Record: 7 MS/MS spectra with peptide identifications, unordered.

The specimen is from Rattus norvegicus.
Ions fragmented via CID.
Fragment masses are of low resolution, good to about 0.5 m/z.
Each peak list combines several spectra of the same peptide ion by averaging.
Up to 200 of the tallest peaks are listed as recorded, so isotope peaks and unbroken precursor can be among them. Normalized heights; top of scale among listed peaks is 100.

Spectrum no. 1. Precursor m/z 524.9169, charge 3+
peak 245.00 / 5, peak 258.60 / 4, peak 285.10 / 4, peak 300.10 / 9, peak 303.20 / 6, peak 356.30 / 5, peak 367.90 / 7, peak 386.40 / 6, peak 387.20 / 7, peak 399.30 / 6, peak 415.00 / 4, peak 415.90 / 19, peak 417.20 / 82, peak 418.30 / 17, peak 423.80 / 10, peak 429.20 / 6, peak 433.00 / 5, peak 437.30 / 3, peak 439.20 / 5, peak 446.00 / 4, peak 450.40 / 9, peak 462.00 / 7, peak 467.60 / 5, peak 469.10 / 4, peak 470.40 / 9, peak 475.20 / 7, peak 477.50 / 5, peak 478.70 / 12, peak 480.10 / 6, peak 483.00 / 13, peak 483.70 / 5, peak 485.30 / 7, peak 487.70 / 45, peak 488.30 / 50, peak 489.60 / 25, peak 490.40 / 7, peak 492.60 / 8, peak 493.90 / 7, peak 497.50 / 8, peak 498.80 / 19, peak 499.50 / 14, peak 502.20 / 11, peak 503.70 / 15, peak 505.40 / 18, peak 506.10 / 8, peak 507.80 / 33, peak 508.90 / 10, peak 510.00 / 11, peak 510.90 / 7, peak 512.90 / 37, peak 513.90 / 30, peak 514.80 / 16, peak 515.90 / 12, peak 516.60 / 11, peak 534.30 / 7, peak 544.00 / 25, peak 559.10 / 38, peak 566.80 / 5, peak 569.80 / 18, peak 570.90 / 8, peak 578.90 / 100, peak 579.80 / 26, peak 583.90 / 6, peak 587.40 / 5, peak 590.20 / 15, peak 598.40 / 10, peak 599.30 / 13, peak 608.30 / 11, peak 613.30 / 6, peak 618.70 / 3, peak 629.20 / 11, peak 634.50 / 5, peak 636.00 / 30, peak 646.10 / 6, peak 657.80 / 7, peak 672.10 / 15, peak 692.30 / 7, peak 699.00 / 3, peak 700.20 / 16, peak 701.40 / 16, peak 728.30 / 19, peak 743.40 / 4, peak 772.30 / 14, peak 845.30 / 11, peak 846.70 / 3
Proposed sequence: TAAAAAAAEGNDAAGGAGR
Est. probability: 0.90
Explained peaks: y3 at 303.20, y5 at 417.20, y5 13C at 418.30, b6-H2O at 439.20, b11(2+) at 450.40, y11(2+) at 487.70, y6 at 488.30, b12-H2O(2+) at 498.80, b12(2+) at 507.80, y7 or y13(2+) at 559.10, b14(2+) at 578.90, b15-H2O(2+) at 598.40, b8 at 599.30, b16(2+) at 636.00, b9 at 728.30, y10 at 845.30

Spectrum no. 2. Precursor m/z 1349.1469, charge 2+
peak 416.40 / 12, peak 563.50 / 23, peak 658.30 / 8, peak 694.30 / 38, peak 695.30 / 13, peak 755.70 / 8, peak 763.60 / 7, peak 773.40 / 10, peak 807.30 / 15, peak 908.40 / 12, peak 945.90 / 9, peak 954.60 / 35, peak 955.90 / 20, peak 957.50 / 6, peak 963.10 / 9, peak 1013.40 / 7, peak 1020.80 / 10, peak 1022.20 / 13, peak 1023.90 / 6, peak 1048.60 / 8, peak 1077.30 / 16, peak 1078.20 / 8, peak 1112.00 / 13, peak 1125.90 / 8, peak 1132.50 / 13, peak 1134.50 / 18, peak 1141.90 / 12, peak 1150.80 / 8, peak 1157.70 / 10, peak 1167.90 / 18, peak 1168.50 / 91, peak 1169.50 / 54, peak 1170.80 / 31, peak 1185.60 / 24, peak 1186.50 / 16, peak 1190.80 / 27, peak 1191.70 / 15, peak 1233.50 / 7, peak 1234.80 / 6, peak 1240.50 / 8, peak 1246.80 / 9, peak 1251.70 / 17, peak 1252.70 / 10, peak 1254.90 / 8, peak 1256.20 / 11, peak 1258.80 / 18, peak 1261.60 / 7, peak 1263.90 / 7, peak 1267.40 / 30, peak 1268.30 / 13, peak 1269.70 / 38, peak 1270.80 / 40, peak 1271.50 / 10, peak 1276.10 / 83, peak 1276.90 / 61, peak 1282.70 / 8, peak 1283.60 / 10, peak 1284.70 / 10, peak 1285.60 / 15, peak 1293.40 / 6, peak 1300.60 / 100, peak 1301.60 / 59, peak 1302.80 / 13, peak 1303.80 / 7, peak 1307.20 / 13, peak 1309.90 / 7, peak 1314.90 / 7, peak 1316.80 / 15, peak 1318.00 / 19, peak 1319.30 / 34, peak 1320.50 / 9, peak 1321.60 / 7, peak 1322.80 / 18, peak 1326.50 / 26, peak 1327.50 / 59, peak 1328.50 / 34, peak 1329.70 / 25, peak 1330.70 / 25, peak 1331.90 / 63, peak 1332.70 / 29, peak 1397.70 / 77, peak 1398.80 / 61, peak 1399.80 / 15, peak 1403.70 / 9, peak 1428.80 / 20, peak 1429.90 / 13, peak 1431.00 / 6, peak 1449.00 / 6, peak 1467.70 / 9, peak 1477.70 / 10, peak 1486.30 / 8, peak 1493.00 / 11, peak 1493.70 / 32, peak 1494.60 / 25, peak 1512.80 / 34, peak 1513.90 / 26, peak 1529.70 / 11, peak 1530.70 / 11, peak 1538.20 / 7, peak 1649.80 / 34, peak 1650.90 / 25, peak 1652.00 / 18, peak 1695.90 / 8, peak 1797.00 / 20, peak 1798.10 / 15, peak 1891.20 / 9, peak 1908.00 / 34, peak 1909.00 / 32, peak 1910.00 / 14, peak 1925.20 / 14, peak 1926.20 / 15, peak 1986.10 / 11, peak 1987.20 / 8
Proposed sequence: TSELNLDQFHDKTPYTIMFGPDK
Est. probability: 0.99
Explained peaks: b6 at 658.30, y6 at 694.30, y6 13C at 695.30, b7 at 773.40, y7 at 807.30, y8 at 908.40, b16(2+) at 945.90, y16(2+) at 963.10, b9 at 1048.60, y18(2+) at 1077.30, y10 or b10-NH3 at 1168.50, b10 at 1185.60, b10 13C at 1186.50, y20(2+) at 1190.80, y11 at 1269.70, b22(2+) at 1276.10, b11-H2O at 1282.70, b11-NH3 at 1283.60, b11-NH3 13C at 1284.70, b11 at 1300.60, b11 13C at 1301.60, y12 at 1397.70, y12 13C at 1398.80, b12 at 1428.80, b12 13C at 1429.90, y13 at 1512.80, y13 13C at 1513.90, b13 at 1529.70, b13 13C at 1530.70, y14 at 1649.80, y14 13C at 1650.90, y15 at 1797.00, y15 13C at 1798.10

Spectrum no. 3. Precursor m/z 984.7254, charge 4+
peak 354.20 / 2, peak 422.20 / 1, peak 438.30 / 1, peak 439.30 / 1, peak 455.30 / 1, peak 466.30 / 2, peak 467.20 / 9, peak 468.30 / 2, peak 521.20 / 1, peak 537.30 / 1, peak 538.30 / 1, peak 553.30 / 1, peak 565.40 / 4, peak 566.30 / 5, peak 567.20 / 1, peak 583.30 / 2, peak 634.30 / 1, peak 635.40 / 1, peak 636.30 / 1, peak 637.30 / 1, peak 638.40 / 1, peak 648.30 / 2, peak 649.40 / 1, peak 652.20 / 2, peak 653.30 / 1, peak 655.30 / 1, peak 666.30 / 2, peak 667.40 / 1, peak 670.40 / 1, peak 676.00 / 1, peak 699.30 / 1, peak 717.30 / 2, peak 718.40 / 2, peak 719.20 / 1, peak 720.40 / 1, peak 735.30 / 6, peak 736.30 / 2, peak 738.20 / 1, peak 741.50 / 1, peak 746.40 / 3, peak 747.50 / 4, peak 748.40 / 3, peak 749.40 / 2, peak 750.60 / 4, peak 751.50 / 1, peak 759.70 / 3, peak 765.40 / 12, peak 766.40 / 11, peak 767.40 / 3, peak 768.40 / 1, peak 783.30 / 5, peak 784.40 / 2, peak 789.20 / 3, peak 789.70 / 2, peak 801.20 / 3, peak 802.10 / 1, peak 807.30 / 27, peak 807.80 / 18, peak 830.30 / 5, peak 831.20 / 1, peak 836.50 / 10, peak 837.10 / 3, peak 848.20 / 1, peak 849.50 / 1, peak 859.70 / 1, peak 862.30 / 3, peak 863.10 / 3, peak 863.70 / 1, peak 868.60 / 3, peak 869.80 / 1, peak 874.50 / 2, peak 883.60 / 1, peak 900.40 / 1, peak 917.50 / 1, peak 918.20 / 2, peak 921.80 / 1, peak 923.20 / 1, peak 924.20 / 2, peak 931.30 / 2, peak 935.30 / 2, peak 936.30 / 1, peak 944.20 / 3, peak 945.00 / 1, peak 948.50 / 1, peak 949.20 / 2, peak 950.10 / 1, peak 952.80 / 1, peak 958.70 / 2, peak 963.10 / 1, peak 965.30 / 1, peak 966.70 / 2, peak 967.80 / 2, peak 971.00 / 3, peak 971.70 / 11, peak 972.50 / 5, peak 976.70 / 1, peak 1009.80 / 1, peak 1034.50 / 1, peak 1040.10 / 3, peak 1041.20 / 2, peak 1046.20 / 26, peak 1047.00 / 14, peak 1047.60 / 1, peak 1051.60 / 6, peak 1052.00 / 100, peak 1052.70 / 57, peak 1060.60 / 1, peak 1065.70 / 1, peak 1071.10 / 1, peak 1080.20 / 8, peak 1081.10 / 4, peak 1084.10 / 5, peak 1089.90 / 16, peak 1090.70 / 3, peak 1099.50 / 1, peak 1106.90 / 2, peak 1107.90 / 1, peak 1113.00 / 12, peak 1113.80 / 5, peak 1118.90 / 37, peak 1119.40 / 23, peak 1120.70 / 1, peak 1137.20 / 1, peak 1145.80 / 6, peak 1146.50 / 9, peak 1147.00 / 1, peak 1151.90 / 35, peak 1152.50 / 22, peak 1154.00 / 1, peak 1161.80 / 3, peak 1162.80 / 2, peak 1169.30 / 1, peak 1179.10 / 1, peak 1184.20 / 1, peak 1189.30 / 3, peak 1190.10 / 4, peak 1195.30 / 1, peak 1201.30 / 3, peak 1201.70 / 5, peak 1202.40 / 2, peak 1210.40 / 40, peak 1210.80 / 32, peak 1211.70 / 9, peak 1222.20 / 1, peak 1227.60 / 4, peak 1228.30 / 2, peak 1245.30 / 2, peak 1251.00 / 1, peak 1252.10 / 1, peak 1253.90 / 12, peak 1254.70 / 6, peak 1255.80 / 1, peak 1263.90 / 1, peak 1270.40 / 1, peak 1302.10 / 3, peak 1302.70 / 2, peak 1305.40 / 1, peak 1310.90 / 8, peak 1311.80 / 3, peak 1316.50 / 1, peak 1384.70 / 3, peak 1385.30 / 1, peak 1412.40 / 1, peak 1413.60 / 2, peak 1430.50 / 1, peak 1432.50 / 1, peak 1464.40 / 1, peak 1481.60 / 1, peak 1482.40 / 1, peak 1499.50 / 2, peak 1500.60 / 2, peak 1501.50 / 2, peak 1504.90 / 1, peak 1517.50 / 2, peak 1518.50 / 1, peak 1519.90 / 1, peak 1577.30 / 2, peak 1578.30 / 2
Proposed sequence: QGANIVSLPEC[+57.0215]FNSPYGTNYFPEYAEKIPGESTKK
Est. probability: 0.90
Explained peaks: b5-NH3 at 467.20, b5-NH3 13C at 468.30, b6-H2O at 565.40, b6-NH3 at 566.30, b6-NH3 13C at 567.20, y7 at 746.40, b8-H2O at 765.40, b8 at 783.30, b8 13C at 784.40, y21(3+) at 807.30, y22(3+) at 836.50, y27-H2O(3+) or y27-NH3(3+) at 1046.20, y18(2+) at 1051.60, y19(2+) at 1080.20, y28(3+) at 1089.90, y29(3+) at 1118.90, y30(3+) at 1151.90, b11-NH3 or y20-H2O(2+) at 1152.50, y20(2+) at 1161.80, y21(2+) at 1210.40, y22(2+) at 1253.90, y23(2+) at 1310.90

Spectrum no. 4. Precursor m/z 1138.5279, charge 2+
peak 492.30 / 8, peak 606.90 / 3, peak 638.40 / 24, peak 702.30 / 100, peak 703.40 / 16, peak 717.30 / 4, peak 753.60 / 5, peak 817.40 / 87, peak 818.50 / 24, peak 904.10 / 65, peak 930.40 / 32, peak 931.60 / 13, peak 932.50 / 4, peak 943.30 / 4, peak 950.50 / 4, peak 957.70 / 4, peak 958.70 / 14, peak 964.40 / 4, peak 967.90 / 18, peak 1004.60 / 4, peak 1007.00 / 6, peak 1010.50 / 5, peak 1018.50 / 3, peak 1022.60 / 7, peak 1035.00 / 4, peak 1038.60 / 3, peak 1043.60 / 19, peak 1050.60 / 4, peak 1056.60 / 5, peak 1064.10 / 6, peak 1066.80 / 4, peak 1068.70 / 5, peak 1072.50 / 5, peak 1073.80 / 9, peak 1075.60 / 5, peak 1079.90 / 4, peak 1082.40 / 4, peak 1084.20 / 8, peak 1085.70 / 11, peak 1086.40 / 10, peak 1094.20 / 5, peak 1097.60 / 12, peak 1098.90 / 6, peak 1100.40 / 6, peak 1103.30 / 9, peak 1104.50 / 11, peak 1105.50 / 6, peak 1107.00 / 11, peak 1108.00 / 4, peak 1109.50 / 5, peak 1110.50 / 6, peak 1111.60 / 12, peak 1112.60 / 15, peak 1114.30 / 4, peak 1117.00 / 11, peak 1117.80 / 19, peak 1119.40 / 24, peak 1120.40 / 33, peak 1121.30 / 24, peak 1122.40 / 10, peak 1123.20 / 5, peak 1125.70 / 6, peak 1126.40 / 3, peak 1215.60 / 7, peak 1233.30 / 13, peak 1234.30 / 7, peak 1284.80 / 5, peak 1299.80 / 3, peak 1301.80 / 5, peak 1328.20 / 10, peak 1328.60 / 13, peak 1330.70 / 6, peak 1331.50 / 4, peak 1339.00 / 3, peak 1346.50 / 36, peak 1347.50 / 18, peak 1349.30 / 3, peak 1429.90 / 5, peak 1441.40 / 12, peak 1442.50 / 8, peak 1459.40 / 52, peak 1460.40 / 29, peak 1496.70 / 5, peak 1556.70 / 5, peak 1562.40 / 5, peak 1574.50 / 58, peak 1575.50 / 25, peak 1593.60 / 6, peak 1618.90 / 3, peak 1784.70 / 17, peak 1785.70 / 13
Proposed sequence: SLEEEEEEEEILDPLGIM[+15.9949]R
Est. probability: 0.99
Explained peaks: y4 at 492.30, y6 at 702.30, y6 13C at 703.40, b6 at 717.30, y7 at 817.40, y7 13C at 818.50, y8 at 930.40, y8 13C at 931.60, y17(2+) at 1038.60, y9 at 1043.60, b9-H2O at 1086.40, b9 at 1104.50, b9 13C at 1105.50, b10 at 1233.30, b10 13C at 1234.30, b11-H2O at 1328.60, b11 at 1346.50, b11 13C at 1347.50, b12-H2O at 1441.40, b12-H2O 13C at 1442.50, b12 at 1459.40, b12 13C at 1460.40, b13-H2O at 1556.70, b13 at 1574.50, b13 13C at 1575.50, b15 at 1784.70, b15 13C at 1785.70

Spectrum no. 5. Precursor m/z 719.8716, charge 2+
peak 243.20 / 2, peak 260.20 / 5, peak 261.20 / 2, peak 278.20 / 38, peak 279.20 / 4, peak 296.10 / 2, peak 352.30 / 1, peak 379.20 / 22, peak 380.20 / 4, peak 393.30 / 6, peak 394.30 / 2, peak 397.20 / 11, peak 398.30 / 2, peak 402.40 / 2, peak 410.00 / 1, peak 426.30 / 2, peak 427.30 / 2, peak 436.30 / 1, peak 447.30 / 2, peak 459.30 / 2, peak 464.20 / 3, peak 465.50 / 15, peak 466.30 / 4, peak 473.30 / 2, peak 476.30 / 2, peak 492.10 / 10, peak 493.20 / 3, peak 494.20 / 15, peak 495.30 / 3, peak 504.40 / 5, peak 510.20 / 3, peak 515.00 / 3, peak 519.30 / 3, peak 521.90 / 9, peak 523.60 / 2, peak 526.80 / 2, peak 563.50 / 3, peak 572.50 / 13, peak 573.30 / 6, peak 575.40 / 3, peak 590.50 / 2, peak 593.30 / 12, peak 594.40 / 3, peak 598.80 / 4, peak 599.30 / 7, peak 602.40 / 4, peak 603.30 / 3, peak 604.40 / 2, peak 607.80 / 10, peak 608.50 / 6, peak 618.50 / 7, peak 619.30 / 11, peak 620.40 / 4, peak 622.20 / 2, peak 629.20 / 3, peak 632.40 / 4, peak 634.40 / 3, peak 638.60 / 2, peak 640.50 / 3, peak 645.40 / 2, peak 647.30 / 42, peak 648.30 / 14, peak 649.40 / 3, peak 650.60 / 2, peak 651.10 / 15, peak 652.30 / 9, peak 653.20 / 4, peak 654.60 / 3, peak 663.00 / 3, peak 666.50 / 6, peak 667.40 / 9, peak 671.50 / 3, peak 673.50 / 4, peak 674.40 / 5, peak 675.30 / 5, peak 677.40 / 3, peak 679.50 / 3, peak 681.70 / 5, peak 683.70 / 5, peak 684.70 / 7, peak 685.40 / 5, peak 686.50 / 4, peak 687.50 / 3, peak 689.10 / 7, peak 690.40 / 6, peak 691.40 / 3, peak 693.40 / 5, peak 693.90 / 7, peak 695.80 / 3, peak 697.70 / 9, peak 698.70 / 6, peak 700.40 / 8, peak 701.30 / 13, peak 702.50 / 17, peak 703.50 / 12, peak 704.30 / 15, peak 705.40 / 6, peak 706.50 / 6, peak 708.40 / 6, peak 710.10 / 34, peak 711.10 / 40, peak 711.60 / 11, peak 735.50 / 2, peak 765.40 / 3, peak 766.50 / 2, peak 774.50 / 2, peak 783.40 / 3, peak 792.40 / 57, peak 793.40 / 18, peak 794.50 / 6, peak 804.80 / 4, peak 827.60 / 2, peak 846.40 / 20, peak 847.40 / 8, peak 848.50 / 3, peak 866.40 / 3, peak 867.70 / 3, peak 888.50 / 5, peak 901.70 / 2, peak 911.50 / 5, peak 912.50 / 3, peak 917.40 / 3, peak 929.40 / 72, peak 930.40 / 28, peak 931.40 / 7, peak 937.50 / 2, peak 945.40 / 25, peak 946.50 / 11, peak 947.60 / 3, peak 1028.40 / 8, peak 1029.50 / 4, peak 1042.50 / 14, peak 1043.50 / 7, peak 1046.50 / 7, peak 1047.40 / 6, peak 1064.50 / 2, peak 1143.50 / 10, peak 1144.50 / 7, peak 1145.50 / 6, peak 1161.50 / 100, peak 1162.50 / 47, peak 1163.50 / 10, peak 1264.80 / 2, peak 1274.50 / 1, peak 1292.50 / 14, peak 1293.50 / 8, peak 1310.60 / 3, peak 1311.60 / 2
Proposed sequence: Q[-17.0265]IATLHAQVTDMK
Est. probability: 0.99
Explained peaks: y2 at 278.20, b3 at 296.10, b4-H2O at 379.20, b4 at 397.20, b4 13C at 398.30, y8(2+) at 465.50, b5-H2O at 492.10, y4 at 494.20, y4 13C at 495.30, b5 at 510.20, y9(2+) at 521.90, y10(2+) or b11-H2O(2+) at 572.50, y5 at 593.30, y5 13C at 594.40, y11(2+) at 607.80, a6 at 619.30, b6 at 647.30, b6 13C at 648.30, b7-H2O at 700.40, b7-NH3 at 701.30, y6-NH3 at 704.30, y6-NH3 13C at 705.40, precursor-H2O(2+) at 711.10, y7 at 792.40, y7 13C at 793.40, b8 at 846.40, b8 13C at 847.40, y8 at 929.40, y8 13C at 930.40, b9 at 945.40, b9 13C at 946.50, y9 at 1042.50, y9 13C at 1043.50, b10 at 1046.50, y10 at 1143.50, b11 at 1161.50, b11 13C at 1162.50, b12 at 1292.50, b12 13C at 1293.50, y12-NH3 at 1310.60, y12-NH3 13C at 1311.60

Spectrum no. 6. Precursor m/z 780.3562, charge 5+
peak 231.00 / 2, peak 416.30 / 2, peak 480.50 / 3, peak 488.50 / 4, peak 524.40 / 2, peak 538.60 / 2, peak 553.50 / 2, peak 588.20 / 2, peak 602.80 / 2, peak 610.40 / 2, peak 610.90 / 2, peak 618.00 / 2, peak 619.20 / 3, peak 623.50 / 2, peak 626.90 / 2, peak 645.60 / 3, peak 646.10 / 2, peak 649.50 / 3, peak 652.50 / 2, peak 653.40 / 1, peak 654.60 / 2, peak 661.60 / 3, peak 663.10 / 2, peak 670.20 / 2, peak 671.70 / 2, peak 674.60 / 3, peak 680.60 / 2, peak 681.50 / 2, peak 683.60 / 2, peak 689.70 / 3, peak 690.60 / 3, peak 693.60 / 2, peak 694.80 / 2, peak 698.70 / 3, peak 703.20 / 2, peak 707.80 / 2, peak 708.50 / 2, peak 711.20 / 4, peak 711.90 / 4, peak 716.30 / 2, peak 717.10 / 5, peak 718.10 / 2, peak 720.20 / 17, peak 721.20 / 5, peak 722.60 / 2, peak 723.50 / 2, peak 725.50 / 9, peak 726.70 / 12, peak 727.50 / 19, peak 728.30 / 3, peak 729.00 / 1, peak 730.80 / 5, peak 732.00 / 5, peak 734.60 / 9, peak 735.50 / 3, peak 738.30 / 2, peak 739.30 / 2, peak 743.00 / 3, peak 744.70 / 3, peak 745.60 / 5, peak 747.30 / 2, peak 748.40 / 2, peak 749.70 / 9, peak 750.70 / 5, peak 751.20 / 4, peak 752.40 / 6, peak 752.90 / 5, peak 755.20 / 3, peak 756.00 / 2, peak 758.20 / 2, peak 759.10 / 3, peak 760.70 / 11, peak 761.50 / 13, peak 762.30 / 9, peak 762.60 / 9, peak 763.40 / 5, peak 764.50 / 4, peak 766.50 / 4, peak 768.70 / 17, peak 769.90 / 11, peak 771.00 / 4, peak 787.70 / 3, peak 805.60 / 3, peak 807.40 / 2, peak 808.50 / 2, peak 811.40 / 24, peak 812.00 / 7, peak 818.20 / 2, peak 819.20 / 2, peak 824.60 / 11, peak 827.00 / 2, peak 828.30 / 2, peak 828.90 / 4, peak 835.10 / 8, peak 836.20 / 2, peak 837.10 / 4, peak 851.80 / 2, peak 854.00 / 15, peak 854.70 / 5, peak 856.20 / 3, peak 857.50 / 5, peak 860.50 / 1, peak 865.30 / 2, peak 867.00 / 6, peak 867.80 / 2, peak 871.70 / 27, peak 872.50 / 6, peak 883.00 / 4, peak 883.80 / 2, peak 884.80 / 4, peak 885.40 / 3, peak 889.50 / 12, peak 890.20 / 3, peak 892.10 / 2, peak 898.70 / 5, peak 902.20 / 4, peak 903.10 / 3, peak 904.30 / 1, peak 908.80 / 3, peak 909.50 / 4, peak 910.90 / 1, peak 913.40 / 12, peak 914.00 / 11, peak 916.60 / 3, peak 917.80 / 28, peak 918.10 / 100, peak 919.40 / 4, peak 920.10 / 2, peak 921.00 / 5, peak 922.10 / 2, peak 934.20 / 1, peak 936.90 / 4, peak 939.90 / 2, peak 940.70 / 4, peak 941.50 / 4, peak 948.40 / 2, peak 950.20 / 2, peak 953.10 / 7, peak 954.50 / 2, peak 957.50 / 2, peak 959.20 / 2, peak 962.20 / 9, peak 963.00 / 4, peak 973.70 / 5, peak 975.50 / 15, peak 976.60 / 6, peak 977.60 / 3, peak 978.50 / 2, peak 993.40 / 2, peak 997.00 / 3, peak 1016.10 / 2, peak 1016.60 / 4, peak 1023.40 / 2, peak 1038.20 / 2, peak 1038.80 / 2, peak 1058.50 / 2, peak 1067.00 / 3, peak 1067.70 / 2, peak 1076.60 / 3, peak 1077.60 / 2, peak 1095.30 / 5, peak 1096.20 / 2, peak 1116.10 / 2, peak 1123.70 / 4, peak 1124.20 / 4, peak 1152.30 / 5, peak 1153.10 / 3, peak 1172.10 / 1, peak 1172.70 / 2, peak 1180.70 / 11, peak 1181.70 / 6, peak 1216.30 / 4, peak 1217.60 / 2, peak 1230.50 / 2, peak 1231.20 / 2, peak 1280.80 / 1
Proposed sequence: TENAGDQHGGGGGGGSGAAGGGGGENYDDPHKTPASPVVHIR
Est. probability: 0.99
Explained peaks: b6 at 588.20, b7 at 716.30, y13(2+) or y6 at 720.20, b18(2+) at 734.60, y21(3+) at 749.70, y22(3+) at 768.70, y7 at 807.40, y24(3+) at 811.40, y26(3+) at 854.00, y9 at 975.50, y9 13C at 976.60, y10 at 1076.60, y10 13C at 1077.60, y23(2+) at 1180.70

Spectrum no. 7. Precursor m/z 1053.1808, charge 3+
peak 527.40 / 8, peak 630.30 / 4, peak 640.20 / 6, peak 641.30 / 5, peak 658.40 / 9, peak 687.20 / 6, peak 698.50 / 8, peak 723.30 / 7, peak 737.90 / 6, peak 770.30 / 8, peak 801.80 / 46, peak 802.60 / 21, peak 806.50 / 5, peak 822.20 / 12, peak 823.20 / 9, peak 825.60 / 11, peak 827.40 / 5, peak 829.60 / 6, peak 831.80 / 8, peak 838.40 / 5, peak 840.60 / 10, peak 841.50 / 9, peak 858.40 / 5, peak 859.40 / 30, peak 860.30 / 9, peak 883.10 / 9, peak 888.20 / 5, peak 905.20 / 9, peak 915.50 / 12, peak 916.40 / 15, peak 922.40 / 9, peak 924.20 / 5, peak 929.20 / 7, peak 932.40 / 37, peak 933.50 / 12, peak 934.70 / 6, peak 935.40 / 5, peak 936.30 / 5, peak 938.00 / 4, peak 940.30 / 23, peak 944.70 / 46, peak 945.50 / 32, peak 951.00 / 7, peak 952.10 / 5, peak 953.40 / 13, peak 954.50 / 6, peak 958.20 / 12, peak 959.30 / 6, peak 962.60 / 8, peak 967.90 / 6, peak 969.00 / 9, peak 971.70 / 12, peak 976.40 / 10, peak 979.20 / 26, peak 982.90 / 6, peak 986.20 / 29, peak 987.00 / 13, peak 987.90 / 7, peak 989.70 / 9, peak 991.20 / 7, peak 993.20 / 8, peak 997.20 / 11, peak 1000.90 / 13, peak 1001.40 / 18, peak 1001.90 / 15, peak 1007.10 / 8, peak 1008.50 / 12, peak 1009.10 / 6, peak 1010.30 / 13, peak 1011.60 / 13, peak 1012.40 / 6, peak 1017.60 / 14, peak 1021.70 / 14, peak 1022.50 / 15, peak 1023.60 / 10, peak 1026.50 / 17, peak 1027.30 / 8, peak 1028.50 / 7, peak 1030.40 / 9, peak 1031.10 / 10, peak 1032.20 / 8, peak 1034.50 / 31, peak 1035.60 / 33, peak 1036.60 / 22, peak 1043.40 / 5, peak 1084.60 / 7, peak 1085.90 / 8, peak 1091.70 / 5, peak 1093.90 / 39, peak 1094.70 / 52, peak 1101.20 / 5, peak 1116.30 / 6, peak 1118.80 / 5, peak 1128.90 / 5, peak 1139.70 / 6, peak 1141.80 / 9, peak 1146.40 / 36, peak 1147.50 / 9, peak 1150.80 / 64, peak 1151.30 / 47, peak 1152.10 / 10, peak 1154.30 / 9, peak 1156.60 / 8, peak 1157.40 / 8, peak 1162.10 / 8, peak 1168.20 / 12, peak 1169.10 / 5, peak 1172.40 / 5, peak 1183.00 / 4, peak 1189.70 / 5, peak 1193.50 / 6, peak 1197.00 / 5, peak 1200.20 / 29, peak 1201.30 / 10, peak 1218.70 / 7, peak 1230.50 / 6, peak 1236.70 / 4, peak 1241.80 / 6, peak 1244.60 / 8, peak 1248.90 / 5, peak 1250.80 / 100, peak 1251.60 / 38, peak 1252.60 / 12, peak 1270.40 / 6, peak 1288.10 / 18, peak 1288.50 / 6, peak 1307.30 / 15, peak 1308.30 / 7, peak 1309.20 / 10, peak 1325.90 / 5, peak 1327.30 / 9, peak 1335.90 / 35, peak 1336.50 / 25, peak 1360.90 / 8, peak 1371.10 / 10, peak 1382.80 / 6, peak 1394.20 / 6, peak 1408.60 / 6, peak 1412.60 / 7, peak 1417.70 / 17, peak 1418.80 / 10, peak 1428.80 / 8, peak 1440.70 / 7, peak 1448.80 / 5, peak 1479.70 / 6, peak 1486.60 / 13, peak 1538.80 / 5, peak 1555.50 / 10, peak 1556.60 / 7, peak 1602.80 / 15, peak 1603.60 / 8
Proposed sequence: SVDDAGITVIGELGLDPGLDHM[+15.9949]LAM[+15.9949]ETIDK
Est. probability: 0.99
Explained peaks: b7 at 658.40, y14(2+) at 801.80, b9 at 858.40, y15(2+) at 859.40, y16(2+) at 916.40, y17(2+) at 944.70, b10 at 971.70, y18(2+) at 1000.90, y20(2+) at 1093.90, y21(2+) at 1150.80, b12 at 1157.40, b23(2+) at 1168.20, y22(2+) at 1200.20, y23(2+) at 1250.80, y24(2+) at 1307.30, y25(2+) at 1335.90, y26(2+) at 1371.10, y27(2+) at 1428.80, b15 at 1440.70, y28(2+) at 1486.60, y14 at 1602.80